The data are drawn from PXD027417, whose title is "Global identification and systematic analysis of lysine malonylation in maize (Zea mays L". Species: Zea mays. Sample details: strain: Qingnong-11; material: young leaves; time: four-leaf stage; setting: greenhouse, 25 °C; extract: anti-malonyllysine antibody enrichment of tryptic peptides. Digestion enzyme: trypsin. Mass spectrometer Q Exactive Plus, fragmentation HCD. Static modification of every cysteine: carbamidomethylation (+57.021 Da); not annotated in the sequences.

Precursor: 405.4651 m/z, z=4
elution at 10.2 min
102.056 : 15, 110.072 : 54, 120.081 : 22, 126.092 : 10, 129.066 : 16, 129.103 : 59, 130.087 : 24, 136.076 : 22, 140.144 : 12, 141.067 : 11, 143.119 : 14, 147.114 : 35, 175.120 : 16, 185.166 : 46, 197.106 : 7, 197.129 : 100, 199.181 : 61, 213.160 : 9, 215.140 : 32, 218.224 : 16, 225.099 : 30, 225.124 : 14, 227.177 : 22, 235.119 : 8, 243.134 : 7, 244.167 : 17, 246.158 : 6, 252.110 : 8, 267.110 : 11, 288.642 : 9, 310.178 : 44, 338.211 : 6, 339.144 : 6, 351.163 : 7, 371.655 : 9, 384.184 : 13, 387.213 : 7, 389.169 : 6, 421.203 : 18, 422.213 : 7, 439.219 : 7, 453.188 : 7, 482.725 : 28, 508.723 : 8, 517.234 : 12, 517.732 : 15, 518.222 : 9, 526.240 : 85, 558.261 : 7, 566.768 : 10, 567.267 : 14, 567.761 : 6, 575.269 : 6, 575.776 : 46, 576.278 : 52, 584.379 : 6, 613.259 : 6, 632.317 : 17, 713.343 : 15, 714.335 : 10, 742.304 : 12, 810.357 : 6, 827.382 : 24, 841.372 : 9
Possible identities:
* ELLLVSHNHHEYK, very high, 99%
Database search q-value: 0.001; Stretches of unproven order: E1-L2
Explained peaks: 147.114 -> y1+, 310.178 -> y2+, 439.219 -> y3+, 576.278 -> y4+, 288.642 -> y4++, 713.343 -> y5+, 827.382 -> y6+, 482.725 -> y7++, 526.240 -> y8++, 351.163 -> y8+++, 575.776 -> y9++, 384.184 -> y9+++, 632.317 -> y10++, 243.134 -> b2+, 129.103 -> y1-H2O+, 130.087 -> y1-NH3+, 421.203 -> y3-H2O+, 558.261 -> y4-H2O+, 810.357 -> y6-NH3+, 517.234 -> y8-H2O++, 517.732 -> y8-NH3++, 566.768 -> y9-H2O++, 567.267 -> y9-NH3++, 225.124 -> b2-H2O+, 338.211 -> b3-H2O+, 102.056 -> a1+, 215.140 -> a2+, 185.166 -> int LV-CO, 197.106 -> int SH-CO, 199.181 -> int LL-CO, 213.160 -> int LV, 225.099 -> int SH, 227.177 -> int LL, 252.110 -> int HN, 267.110 -> int HE, 339.144 -> int SHN, 389.169 -> int HNH, 110.072 -> imm. H, 136.076 -> imm. Y, 422.213 -> y3-H2O+ isotope, 567.761 -> y9-NH3++ isotope, 714.335 -> y5+ isotope